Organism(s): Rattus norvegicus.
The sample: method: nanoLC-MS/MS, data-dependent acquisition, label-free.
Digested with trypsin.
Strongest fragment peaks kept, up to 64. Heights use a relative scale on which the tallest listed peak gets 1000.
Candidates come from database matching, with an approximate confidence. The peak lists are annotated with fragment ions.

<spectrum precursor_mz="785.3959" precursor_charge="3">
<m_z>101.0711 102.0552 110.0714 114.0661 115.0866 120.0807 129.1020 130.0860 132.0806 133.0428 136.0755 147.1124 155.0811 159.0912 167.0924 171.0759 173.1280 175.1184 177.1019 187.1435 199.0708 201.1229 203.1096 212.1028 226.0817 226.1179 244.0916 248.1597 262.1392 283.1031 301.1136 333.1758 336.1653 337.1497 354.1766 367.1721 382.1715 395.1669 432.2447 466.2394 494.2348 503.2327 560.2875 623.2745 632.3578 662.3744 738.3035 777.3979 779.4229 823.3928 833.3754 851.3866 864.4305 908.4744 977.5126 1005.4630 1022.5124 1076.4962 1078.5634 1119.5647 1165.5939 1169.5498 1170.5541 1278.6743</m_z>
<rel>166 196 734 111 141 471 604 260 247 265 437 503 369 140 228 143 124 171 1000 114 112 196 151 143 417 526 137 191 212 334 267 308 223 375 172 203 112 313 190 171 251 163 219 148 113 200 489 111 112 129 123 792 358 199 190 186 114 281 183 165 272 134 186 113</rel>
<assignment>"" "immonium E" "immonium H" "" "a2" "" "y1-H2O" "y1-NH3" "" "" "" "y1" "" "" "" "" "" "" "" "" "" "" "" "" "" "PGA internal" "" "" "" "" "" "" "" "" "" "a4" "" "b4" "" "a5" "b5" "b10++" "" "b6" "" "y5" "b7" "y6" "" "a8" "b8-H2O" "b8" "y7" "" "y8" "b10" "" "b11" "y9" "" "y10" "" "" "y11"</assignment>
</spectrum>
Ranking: {"AADHVEDLPGALSTLSDLHAH[Carbamidomethyl]K": "35%", "AADHVEDLPGALSTLSDLH[Carbamidomethyl]AHK": "35%"}
Observed mass: 2353.166 Da